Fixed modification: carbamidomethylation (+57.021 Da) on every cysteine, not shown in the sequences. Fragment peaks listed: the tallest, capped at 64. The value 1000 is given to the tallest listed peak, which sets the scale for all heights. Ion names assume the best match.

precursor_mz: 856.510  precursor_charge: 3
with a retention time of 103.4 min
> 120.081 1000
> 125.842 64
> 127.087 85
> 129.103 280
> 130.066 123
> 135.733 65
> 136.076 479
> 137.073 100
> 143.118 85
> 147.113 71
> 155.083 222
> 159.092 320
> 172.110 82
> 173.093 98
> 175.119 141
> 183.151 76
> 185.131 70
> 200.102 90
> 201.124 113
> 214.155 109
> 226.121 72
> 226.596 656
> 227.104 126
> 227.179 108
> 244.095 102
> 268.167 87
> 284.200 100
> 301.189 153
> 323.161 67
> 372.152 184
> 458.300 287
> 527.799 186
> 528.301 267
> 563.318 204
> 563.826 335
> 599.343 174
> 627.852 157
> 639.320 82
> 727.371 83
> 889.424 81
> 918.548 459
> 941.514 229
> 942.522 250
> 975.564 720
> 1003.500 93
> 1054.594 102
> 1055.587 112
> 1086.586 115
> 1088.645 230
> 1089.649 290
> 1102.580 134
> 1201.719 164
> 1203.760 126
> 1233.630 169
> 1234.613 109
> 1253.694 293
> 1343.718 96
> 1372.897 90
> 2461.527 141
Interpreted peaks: 175.119 = y1+, 918.548 = y8+, 975.564 = y9+, 1088.645 = y10+, 1201.719 = y11+, 268.167 = b3+, 941.514 = b10+, 1054.594 = b11+, 1253.694 = b14+, 183.151 = a2+, 200.102 = int(AAG), 284.200 = int(GIL), 136.076 = imm. Y, 942.522 = b10+ isotope, 1089.649 = y10+ isotope
Matches:
1. IPGGSPVLGYLAAGILIGPYGLSIIR [0.90]
Molecular formula: C122H199N29O31
Bonds covered: 9 of 25
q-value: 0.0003
Precursor neutral mass: 2566.508 Da
Order taken from the database: I1-G3, G4-Y10, A12-G14, P19-I25

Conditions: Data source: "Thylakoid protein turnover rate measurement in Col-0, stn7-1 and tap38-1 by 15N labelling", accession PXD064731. The origin of the sample is Arabidopsis thaliana. Experimental condition: strain: Col-0; genotype: wild type; treatment: 15N metabolic labelling. Protease used: trypsin. Precursors were fragmented using HCD; instrument: Orbitrap Exploris 240.